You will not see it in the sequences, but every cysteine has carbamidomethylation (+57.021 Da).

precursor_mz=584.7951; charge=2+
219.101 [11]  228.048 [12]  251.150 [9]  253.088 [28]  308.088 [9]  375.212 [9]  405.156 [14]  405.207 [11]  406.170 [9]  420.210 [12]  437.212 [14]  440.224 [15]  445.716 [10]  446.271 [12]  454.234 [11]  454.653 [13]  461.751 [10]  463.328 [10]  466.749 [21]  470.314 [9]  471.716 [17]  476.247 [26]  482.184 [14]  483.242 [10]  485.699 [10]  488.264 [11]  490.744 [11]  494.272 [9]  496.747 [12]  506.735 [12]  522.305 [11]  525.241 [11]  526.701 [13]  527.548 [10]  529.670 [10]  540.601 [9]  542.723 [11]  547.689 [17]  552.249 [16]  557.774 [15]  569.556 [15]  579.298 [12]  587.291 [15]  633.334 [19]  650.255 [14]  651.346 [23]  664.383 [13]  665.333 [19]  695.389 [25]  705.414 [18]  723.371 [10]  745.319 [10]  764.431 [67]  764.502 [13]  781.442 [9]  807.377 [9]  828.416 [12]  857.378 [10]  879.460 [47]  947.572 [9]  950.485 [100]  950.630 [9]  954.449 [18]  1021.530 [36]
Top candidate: TLLDHAIDAAE
Confidence: near certain
Runners-up: none close
PTMs: none | Calculated monoisotopic mass: 1167.5772 Da | Precursor error: -1.3 ppm | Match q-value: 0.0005 | From protein: Bifunctional protein GlmU (glmU, B8GYT1) | Residues: 40-50 | Neutral mass: 1167.576 Da | Specificity: one end was not made by the enzyme | Stretches of unproven order: T1-L2, L3-A6
Peak labels: 219.101 y2, 405.156 y4, 437.212 int(LDHA), 440.224 b8(2+), 466.749 b9-H2O(2+), 633.334 b6-H2O, 651.346 b6, 764.431 b7, 879.460 b8, 950.485 b9, 954.449 y9, 1021.530 b10

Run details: Biological source: Caulobacter vibrioides NA1000. The sample: strain: NA1000; medium: PYE. Peptides were generated by digestion with trypsin. Instrument used: timsTOF Pro.